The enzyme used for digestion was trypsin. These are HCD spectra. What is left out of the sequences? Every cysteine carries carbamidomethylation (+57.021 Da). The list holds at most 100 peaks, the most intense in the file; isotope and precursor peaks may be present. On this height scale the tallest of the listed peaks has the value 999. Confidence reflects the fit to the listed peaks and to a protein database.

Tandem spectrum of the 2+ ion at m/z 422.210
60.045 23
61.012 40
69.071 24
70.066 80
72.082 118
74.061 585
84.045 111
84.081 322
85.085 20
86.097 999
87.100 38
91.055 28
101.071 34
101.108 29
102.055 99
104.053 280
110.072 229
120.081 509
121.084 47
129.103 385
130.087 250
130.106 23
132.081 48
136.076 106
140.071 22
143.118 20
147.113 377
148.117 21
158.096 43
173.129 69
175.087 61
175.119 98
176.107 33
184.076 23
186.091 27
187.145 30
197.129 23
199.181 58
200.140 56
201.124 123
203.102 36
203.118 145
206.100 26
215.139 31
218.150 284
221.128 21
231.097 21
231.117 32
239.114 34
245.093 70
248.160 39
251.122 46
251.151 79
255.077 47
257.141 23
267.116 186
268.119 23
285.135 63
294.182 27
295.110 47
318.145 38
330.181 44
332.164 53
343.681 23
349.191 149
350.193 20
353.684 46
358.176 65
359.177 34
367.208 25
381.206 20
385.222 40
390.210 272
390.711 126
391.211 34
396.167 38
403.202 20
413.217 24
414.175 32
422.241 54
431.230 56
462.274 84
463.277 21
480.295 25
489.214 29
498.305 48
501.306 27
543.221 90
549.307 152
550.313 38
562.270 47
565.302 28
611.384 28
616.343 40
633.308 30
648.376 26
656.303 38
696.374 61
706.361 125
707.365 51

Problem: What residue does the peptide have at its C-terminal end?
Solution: K, that is, lysine.

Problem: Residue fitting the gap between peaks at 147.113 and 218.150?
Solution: Between the peaks lies a gap of 71.037, matching alanine (A), for which the residue mass is 71.037.

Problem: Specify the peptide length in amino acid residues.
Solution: Residues: 7.

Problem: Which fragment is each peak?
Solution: y1 +K at 147.113; y2 +A at 218.150; y3 +M at 349.191; y4 +L at 462.274; y5 +S at 549.307; y6 +F at 696.374; b2 +M[Oxidation]F at 295.110; y1-H2O at 129.103; y1-NH3 at 130.087; y2-H2O at 200.140; y2-NH3 at 201.124; y3-NH3 at 332.164; b3-CH4SO at 318.145; b4-CH4SO at 431.230; b5-CH4SO at 562.270; b6-CH4SO at 633.308; a2 at 267.116; parent-CH4SO^2 at 390.210; int SLMA at 403.202; immonium S at 60.045; immonium K-NH3 at 84.081; immonium L/I at 86.097; immonium K at 101.108; immonium M at 104.053; immonium F at 120.081; immonium K-NH3 iso1 at 85.085; immonium L/I iso1 at 87.100; immonium F iso1 at 121.084; y1-H2O iso1 at 130.106; y1 iso1 at 148.117; a2 iso1 at 268.119; y3 iso1 at 350.193; parent-CH4SO^2 iso1 at 390.711; parent-CH4SO^2 iso2 at 391.211; y4 iso1 at 463.277; y5 iso1 at 550.313

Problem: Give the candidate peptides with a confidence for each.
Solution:
- M[Oxidation]FSLMAK	99%

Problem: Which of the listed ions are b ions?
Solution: b2.

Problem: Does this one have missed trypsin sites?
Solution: No.

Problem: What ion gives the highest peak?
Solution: m/z 86.097 is identified as immonium L/I, representing the immonium ion of leucine or isoleucine.

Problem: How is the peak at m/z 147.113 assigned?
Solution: Peak m/z 147.113 -> y1: the last residue (K), charge 1+.